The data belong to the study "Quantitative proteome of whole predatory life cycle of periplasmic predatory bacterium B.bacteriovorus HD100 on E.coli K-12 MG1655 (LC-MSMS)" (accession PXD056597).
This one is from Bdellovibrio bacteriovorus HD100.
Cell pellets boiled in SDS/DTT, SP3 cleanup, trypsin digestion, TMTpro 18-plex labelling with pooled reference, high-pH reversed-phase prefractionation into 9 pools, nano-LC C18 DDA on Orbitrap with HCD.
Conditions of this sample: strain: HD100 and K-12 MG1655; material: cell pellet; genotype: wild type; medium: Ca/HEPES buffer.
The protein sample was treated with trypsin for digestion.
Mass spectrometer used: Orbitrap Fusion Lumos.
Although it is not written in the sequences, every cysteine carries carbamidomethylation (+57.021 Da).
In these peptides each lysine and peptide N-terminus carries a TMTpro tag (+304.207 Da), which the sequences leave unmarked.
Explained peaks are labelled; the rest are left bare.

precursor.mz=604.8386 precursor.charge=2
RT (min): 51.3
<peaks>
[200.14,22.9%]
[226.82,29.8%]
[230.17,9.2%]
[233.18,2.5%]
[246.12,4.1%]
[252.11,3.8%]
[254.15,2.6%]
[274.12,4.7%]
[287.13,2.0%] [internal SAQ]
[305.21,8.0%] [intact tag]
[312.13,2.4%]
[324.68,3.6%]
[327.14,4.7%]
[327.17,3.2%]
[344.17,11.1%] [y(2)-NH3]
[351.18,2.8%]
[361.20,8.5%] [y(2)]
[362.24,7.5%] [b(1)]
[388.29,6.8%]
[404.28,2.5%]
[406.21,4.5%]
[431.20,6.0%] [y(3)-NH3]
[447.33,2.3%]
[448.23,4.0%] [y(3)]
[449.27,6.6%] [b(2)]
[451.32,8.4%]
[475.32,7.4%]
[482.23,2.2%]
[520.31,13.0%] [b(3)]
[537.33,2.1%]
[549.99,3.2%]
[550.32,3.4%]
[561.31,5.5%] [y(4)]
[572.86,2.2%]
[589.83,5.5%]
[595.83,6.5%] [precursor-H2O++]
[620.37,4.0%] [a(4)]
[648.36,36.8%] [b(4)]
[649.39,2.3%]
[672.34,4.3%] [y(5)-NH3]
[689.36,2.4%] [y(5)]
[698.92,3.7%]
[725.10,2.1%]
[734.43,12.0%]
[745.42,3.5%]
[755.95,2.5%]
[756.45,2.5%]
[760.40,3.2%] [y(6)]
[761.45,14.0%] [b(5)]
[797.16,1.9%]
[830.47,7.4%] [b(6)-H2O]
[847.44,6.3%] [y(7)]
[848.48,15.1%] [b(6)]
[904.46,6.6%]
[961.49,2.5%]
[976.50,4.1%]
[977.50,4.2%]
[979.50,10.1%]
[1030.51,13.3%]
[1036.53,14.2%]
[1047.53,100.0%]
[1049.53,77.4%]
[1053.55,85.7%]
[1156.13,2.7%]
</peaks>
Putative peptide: GSAQLSWR
Probability: 99%
Chemical formula: C47[13C]7H86N14[15N]2O15; Precursor error: -0.6 ppm; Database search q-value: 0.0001; Protein match: Uncharacterized protein (Bd1935, Q6MLS1); Residues: 120-127; Residues whose order the peaks leave open: W7-R8